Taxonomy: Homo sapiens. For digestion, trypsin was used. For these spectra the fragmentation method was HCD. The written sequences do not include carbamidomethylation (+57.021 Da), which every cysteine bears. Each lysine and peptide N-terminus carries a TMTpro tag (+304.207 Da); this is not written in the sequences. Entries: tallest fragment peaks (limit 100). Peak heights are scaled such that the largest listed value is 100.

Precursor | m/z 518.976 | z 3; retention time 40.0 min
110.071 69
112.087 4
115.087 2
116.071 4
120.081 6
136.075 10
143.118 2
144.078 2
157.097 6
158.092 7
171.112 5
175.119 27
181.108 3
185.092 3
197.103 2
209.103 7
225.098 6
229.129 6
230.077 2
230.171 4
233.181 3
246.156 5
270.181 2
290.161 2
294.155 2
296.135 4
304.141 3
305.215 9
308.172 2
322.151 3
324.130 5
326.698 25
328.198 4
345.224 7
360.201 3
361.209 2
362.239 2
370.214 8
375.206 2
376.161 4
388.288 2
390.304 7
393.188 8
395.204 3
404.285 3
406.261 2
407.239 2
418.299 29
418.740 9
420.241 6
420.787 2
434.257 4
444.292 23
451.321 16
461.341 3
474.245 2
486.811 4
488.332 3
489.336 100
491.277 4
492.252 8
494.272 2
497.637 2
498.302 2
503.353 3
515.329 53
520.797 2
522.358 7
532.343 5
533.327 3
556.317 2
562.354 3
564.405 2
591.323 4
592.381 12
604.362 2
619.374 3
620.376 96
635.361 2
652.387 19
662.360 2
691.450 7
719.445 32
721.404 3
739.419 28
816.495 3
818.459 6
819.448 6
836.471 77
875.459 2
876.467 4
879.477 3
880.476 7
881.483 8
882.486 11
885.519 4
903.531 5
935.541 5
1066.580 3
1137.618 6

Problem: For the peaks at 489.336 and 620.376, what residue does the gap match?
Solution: The spacing of 131.040 matches methionine (M), whose residue mass is 131.040.

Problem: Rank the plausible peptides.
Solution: LAMVPSHAVVAR
How sure: firm, 99%

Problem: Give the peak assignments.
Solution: 175.119 y1 | 246.156 y2 | 345.224 y3 | 444.292 y4 | 515.329 y5 | 652.387 y6 | 326.698 y6^2 | 739.419 y7 | 370.214 y7^2 | 836.471 y8 | 418.740 y8^2 | 935.541 y9 | 1066.580 y10 | 1137.618 y11 | 418.299 b1 | 489.336 b2 | 620.376 b3 | 719.445 b4 | 816.495 b5 | 903.531 b6 | 520.797 b7^2 | 556.317 b8^2 | 158.092 y1-NH3 | 229.129 y2-NH3 | 328.198 y3-NH3 | 498.302 y5-NH3 | 635.361 y6-NH3 | 721.404 y7-H2O | 361.209 y7-H2O^2 | 818.459 y8-H2O | 819.448 y8-NH3 | 885.519 b6-H2O | 390.304 a1 | 461.341 a2 | 592.381 a3 | 691.450 a4 | 143.118 int. AV-CO | 157.097 int. PS-CO | 171.112 int. AV | 181.108 int. HA-CO | 185.092 int. PS | 197.103 int. SH-CO | 209.103 int. HA | 225.098 int. SH | 270.181 int. AVV | 296.135 int. SHA | 304.141 int. PSH-H2O | 308.172 int. HAV | 322.151 int. PSH | 393.188 int. PSHA | 395.204 int. SHAV | 407.239 int. HAVV | 492.252 int. PSHAV | 591.323 int. PSHAVV | 110.071 immonium H | 112.087 immonium R-NH3 | 305.215 cleaved tag